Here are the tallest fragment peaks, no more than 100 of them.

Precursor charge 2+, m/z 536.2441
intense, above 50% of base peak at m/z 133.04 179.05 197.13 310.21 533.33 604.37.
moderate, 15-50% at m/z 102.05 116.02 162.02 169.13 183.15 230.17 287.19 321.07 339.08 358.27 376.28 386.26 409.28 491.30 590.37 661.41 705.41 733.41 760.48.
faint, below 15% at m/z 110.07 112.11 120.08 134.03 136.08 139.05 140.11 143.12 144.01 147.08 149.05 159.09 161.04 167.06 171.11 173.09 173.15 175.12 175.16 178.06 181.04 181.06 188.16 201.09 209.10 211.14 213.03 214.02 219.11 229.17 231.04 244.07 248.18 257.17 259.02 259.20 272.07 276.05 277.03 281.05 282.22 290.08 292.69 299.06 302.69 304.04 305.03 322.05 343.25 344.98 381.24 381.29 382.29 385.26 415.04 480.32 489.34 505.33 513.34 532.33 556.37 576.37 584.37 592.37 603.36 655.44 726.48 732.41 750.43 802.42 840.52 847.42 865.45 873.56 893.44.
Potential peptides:
1. (tmt)-GVFAEC(cam)C(cam)	98%
PTMs: a TMT 6/10/11-plex tag on the N-terminus, carbamidomethylation on C6 and carbamidomethylation on C7; Chemical formula: C42[13C]4H71N10[15N]O14S2; Theoretical neutral mass: 1070.4728 Da; Bonds covered: 6 of 6
What each peak is: 179.05 y1 +C(cam) | 339.08 y2 +C(cam) | 287.19 b1 +(tmt)-G | 386.26 b2 +V | 533.33 b3 +F | 604.37 b4 +A | 733.41 b5 +E | 893.44 b6 +C(cam) | 161.04 y1-H2O | 321.07 y2-H2O | 259.20 a1 | 358.27 a2 | 505.33 a3 | 576.37 a4 | 705.41 a5 | 865.45 a6 | 102.05 E immonium | 120.08 F immonium | 133.04 C(cam) immonium | 230.17 tag ion

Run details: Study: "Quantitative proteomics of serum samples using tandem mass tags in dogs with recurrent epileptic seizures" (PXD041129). In terms of species, the sample is from Canis lupus. Conditions of this sample: material: serum. The protein sample was treated with trypsin for digestion. Acquired on Q Exactive.